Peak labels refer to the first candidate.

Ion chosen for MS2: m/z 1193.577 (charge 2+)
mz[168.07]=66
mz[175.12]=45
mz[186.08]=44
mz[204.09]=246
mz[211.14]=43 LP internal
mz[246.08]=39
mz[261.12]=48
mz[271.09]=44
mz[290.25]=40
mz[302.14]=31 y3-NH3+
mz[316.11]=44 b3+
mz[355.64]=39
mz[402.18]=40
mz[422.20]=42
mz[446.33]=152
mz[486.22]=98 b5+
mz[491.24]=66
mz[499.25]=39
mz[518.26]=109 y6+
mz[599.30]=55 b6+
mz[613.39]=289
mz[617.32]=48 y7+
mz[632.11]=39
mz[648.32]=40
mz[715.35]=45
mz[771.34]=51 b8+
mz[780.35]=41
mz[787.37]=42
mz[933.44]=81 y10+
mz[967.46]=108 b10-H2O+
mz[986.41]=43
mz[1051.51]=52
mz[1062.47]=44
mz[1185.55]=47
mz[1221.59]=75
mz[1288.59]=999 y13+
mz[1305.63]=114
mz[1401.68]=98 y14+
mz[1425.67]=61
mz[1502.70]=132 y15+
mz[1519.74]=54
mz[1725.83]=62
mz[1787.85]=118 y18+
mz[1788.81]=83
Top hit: DEALGIGDITLPEEMGQVGAAGDK
Estimated confidence: probable
Other candidates: none
Mods: none
Elemental formula: C100H164N26O39S
Monoisotopic mass: 2385.1370 Da
Explained intensity: 49%
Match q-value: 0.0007
Species: Danio rerio
Residues the ladder does not order: D1-A3, L4-G5, G7-D8, P12-E14, M15-Q17, G19-K24

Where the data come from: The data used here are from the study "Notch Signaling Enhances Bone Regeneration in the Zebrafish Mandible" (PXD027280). Material from Danio rerio was analysed. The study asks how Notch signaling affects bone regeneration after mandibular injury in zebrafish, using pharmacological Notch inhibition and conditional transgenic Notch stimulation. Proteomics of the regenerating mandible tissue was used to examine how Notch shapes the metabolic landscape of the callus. Recorded for this sample: material: regenerating mandible tissue. The digest was prepared with trypsin. Measurements were performed with Q Exactive HF as the instrument. Note that fragments of known charge are reported as if singly charged.